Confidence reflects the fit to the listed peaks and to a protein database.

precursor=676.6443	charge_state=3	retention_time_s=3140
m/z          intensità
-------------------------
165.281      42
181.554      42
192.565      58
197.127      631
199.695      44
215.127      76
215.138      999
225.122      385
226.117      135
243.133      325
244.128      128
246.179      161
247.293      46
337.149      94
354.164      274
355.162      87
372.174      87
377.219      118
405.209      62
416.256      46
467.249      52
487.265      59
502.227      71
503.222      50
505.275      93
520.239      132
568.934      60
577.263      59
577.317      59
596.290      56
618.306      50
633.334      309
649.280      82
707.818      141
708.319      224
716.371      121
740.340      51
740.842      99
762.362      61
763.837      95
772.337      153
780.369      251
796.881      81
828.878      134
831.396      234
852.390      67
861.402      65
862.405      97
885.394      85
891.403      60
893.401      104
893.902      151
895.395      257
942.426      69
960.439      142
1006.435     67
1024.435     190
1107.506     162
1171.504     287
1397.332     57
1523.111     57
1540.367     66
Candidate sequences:
* EIELEDKFEN[+0.9840]M[+15.9949]GAQMVK [0.99]
Mods: deamidation on N10 and oxidation on M11
Elemental formula: C86H138N20O32S2
Theoretical neutral mass: 2026.9227 Da
Precursor error: -5.8 ppm
Bonds covered: 12 of 16
Precursor neutral mass: 2026.911 Da
Order not shown by the fragments: E1-I2, D6-K7, G12-A13, V16-K17
Peak annotations: a2 at 215.138, b2-H2O at 225.122, b2 at 243.133, y6 at 633.334, y10 at 1171.504, b3-H2O at 354.164, y8 at 895.395, y7 at 780.369, y8-CH4SO at 831.396, y12++ isotope at 708.319, y9 at 1024.435, y10-CH4SO at 1107.506, y2 at 246.179, y13++ at 772.337, y15++ isotope at 893.902, y9-CH4SO at 960.439, y12++ at 707.818, y14++ at 828.878, int. EDKF at 520.239, int. DK at 244.128, y7-CH4SO at 716.371, y3 at 377.219, y15++ at 893.401, y4 at 505.275, b3 at 372.174, y14-CH4SO++ at 796.881, y9-H2O at 1006.435, y15-CH4SO++ at 861.402, int. KFE at 405.209, y4-H2O at 487.265, b5-H2O at 596.290, b4-H2O at 467.249, y13-CH4SO++ at 740.340

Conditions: For digestion, trypsin was used. Instrument: Orbitrap Fusion Lumos; fragmentation: HCD.